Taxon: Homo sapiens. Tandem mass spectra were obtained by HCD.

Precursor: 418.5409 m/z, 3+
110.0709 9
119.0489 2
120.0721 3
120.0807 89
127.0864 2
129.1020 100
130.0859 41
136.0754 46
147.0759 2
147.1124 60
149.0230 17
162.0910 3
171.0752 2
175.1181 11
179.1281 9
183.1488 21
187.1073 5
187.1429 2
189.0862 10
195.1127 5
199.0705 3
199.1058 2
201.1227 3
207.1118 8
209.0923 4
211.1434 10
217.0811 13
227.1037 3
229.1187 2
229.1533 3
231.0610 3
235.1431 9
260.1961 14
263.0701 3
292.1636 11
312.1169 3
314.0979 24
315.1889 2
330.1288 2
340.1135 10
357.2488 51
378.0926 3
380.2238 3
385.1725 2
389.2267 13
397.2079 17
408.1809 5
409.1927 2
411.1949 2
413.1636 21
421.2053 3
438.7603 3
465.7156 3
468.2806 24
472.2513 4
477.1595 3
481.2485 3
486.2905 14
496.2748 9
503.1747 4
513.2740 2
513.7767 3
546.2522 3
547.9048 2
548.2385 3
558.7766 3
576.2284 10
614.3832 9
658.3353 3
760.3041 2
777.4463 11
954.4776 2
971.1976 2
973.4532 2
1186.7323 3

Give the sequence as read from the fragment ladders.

Since the precursor at m/z 418.5409 has charge 3+, its neutral mass is 1252.601 Da.

y series from the C-terminal end, starting value H2O + H+ (19.018):
y1 147.1124: +128.0946 = K
y2 260.1961: +113.0837 = L/I
y3 357.2488: +97.0527 = P
y4 486.2905: +129.0417 = E
y5 614.3832: +128.0927 = K
y6 777.4463: +163.0631 = Y
The last y ion falls 476.16 short of MH+, which corresponds to an unread stretch

b ladder from the N-terminus, baseline proton = 1.007:
b2 263.0701: +262.0628 = possibly D + M(+15.99), or M + M
b3 378.0926: +115.0225 = D
b4 477.1595: +99.0669 = V

So far the sequence reads <262.0628>DVYKEPLK, with masses in place of the unread parts. Mass does not tell L from I, so L stands for either.

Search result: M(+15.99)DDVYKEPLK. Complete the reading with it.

Gap 262.0628 -> M(+15.99)D (262.062)
Total: 1252.601 Da calculated, 1252.601 Da from the precursor.

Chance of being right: 0.99
Ions assigned: y1-H2O+ at 129.1020 | y1-NH3+ at 130.0859 | imm(Y) at 136.0754 | y1+ at 147.1124 | y3++ at 179.1281 | b2-CH4SO+ at 199.0705 | y2+ at 260.1961 | b2+ at 263.0701 | b3-CH4SO+ at 314.0979 | int(DDV) at 330.1288 | y3+ at 357.2488 | b3+ at 378.0926 | y6-H2O++ at 380.2238 | y6++ at 389.2267 | precursor-CH4SO+++ at 397.2079 | b4-CH4SO+ at 413.1636 | int(YKE) at 421.2053 | y7++ at 438.7603 | y4-H2O+ at 468.2806 | b4+ at 477.1595 | y4+ at 486.2905 | y8++ at 496.2748 | b5-CH4SO+ at 576.2284 | y5+ at 614.3832 | y6+ at 777.4463